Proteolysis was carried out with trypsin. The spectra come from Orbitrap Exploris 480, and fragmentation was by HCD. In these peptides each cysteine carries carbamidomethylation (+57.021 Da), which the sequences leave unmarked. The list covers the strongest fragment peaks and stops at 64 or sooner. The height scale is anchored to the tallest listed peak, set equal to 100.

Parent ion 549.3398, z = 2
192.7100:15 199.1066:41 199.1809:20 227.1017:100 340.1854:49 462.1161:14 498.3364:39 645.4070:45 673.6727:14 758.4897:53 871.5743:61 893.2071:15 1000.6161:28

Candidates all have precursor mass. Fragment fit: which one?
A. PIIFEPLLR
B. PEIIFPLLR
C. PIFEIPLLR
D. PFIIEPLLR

Selected: B, PEIIFPLLR. The b and y ion matches total 2 for A, 7 for B, 2 for C and 2 for D.

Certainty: high
Peak assignments: 227.1017 b2; 871.5743 y7; 758.4897 y6; 340.1854 b3; 645.4070 y5; 199.1066 a2; 498.3364 y4; 1000.6161 y8